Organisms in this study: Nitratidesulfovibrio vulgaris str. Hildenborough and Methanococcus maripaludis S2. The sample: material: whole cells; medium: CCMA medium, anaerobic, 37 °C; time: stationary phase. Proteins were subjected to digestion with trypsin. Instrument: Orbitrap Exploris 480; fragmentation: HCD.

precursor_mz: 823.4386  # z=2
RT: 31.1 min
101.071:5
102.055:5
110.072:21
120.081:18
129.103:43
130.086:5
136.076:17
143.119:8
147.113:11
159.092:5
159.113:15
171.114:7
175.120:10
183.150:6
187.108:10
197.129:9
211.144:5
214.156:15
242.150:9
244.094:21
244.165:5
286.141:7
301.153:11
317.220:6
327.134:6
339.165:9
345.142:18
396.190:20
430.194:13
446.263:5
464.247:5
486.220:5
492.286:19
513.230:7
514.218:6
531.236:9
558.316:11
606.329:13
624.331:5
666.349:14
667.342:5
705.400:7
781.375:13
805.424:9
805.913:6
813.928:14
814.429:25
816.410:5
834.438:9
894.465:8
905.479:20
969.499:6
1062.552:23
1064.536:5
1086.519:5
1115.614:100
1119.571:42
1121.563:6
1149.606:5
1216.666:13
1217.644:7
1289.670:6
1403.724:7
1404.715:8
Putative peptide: SVNETPIAEVNPFTK
Assignment confidence: 0.90
PTMs: none | Monoisotopic mass: 1644.8359 Da | Protein match: Glutamyl-tRNA(Gln) amidotransferase subunit D (gatD, P61400) | Observed mass: 1644.863 Da
Interpreted peaks:
101.071:5 ?
102.055:5 immonium E
110.072:21 ?
120.081:18 immonium F
129.103:43 y(1)-H2O
130.086:5 y(1)-NH3
136.076:17 ?
143.119:8 ?
147.113:11 y(1)
159.092:5 ?
159.113:15 a(2)
171.114:7 ?
175.120:10 ?
183.150:6 internal-PI-CO
187.108:10 b(2)
197.129:9 ?
211.144:5 internal-PI
214.156:15 ?
242.150:9 ?
244.094:21 internal-NE
244.165:5 ?
286.141:7 ?
301.153:11 b(3)
317.220:6 ?
327.134:6 internal-NET-H2O
339.165:9 ?
345.142:18 internal-NET
396.190:20 ?
430.194:13 b(4)
446.263:5 ?
464.247:5 ?
486.220:5 ?
492.286:19 y(4)
513.230:7 b(5)-H2O
514.218:6 b(5)-NH3
531.236:9 b(5)
558.316:11 y(10)++
606.329:13 y(5)
624.331:5 ?
666.349:14 ?
667.342:5 ?
705.400:7 y(6)
781.375:13 ?
805.424:9 ?
805.913:6 ?
813.928:14 ?
814.429:25 prec-H2O++
816.410:5 ?
834.438:9 y(7)
894.465:8 ?
905.479:20 y(8)
969.499:6 ?
1062.552:23 ?
1064.536:5 ?
1086.519:5 ?
1115.614:100 y(10)
1119.571:42 ?
1121.563:6 ?
1149.606:5 ?
1216.666:13 y(11)
1217.644:7 ?
1289.670:6 ?
1403.724:7 ?
1404.715:8 ?